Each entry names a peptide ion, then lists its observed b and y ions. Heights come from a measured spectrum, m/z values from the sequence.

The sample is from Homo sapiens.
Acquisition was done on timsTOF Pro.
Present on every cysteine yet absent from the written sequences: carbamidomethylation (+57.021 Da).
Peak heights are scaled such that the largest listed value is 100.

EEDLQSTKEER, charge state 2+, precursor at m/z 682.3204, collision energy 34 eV
[
304.1616=53 y2
374.1194=71 b3
433.2041=76 y3
487.2035=100 b4
561.2991=67 y4
615.2620=30 b5
662.3468=35 y5
749.3788=17 y6
877.4374=39 y7
990.5214=23 y8
]

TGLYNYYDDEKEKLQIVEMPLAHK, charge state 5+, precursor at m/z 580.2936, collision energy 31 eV
[
272.1605=31 b3
283.1765=47 y5^2
284.1717=49 y2
348.6967=26 y6^2
355.2088=57 y3
462.7522=29 y8^2
468.2929=20 y4
519.2943=10 y9^2
549.2667=16 b5
565.3456=100 y5
583.3235=21 y10^2
696.3862=25 y6
712.3301=26 b6
746.3174=34 b12^2
768.4343=19 y13^2
825.4287=59 y7
832.4818=19 y14^2
875.3934=12 b7
924.4971=32 y8
930.9362=15 b15^2
987.4782=11 b16^2
1012.0301=5 y17^2
1037.5812=5 y9
]

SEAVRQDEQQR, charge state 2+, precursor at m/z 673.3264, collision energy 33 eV
[
303.1775=100 y2
431.2361=33 y3
560.2787=74 y4
675.3057=43 y5
786.3741=87 b7
803.3642=36 y6
915.4166=16 b8
1043.4752=16 b9
]

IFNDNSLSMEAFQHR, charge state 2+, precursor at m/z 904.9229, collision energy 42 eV
[
261.1598=45 b2
312.1779=57 y2
375.2027=36 b3
440.2365=34 y3
490.2296=49 b4
587.3049=100 y4
604.2725=17 b5
658.3420=61 y5
691.3046=30 b6
787.3846=41 y6
804.3887=17 b7
891.4207=16 b8
918.4250=29 y7
1005.4571=36 y8
1022.4612=27 b9
1118.5411=36 y9
1151.5038=26 b10
1205.5731=29 y10
1319.6161=26 y11
1434.6431=15 y12
1548.6859=7 y13
1695.7544=27 y14
]

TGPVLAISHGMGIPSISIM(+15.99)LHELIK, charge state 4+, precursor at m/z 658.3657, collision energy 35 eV
[
355.1976=26 b4
373.2809=21 y3
450.2546=50 y7^2
502.3235=23 y4
506.7966=6 y8^2
550.3126=16 y9^2
617.8343=37 b13^2
639.3824=100 y5
698.8970=44 y12^2
752.4665=64 y6
899.5019=25 y7
933.5153=6 b10
990.0262=14 y18^2
1012.5859=6 y8
1099.6180=34 y9
1234.6613=6 b13
]

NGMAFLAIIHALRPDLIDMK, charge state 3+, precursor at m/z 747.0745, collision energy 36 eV
[
278.1533=43 y2
303.1122=100 b3
374.1493=34 b4
393.1802=9 y3
506.2643=8 y4
521.2177=17 b5
586.3288=49 y10^2
619.3484=46 y5
634.3018=26 b6
654.8583=29 y11^2
704.8977=27 b13^2
705.3389=52 b7
711.4003=17 y12^2
767.9423=32 y13^2
803.4609=43 y14^2
810.9376=15 b15^2
831.4280=8 y7
860.0029=66 y15^2
933.5371=43 y16^2
969.0557=40 y17^2
981.5351=24 b18^2
987.5292=57 y8
1034.5759=29 y18^2
1068.5659=31 b10
1100.6133=35 y9
1308.7092=56 y11
]